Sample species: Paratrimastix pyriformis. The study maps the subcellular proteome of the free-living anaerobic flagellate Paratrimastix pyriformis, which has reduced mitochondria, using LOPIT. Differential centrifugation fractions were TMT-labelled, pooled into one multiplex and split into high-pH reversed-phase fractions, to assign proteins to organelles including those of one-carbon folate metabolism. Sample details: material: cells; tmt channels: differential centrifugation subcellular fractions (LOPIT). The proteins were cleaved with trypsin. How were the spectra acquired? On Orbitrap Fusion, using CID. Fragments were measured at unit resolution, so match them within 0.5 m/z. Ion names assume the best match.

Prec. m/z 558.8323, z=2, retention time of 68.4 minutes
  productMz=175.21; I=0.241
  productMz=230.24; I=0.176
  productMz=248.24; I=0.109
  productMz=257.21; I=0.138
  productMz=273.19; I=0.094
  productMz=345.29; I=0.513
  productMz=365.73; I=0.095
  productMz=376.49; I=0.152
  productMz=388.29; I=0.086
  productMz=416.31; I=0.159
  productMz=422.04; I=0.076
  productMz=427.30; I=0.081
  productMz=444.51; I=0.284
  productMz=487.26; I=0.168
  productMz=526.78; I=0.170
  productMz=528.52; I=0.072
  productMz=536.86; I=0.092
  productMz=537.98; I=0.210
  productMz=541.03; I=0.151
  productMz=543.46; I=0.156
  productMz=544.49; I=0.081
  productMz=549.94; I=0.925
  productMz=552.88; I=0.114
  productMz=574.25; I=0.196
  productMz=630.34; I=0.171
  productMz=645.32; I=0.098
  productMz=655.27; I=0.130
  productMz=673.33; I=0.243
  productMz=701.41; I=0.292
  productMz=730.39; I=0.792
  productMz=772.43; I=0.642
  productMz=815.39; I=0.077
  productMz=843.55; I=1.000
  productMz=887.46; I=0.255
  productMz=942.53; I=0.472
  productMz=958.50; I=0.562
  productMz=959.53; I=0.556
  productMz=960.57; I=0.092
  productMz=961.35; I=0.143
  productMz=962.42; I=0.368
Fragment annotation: 175.21 (y1 +R), 543.46 (y5), 630.34 (y6 +S), 701.41 (y7 +A), 772.43 (y8 +A), 345.29 (b1 +[TMT6plex]-D), 416.31 (b2 +A), 487.26 (b3 +A), 574.25 (b4 +S), 673.33 (b5 +V), 730.39 (b6 +G), 843.55 (b7 +L), 942.53 (b8 +V), 257.21 (y2-NH3), 427.30 (y4-NH3), 655.27 (b5-H2O), 388.29 (a2), 815.39 (a7), 549.94 (prec-H2O++)
Possible identities:
1. [TMT6plex]-DAASVGLVR | 99%
Mods: a TMT 6/10/11-plex tag on the N-terminus | Formula: C45[13C]4H86N13[15N]O15 | Theoretical neutral mass: 1115.6502 Da | Error: -0.1 ppm | Bonds covered: 8 of 8 | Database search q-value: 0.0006 | Source protein: Phosphatidylinositol glycan anchor biosynthesis class U protein (PAPYR_446, A0ABQ8UVR3) | Order not fixed by the main ion series: none